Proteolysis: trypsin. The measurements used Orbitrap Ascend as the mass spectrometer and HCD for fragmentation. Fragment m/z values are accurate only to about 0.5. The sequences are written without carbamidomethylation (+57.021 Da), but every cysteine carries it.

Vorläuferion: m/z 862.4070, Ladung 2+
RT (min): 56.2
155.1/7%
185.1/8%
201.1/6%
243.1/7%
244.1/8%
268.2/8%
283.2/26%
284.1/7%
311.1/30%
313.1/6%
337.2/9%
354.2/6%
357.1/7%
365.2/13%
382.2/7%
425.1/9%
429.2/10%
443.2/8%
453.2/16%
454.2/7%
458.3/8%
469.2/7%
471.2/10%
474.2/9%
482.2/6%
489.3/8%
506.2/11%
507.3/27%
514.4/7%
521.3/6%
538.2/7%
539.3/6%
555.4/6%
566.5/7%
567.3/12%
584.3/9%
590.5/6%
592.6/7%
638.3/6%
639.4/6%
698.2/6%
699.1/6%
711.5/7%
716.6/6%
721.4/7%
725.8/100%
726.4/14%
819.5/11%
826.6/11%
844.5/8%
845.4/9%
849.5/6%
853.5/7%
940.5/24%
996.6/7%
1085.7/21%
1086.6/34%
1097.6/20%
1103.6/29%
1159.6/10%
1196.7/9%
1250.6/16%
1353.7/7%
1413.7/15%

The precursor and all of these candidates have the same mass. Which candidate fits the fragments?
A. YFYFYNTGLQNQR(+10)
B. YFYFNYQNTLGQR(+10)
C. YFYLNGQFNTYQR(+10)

Pick A, YFYFYNTGLQNQR(+10). Matched ions (b and y): 12 for A, 10 for B and 6 for C.

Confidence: confident
Ions assigned:
mz,ion
185.1,y1
313.1,y2
555.4,y4
826.6,y7
940.5,y8
1103.6,y9
1250.6,y10
1413.7,y11
311.1,b2
474.2,b3
538.2,y4-NH3
1086.6,y9-NH3
283.2,a2
853.5,precursor-H2O 2+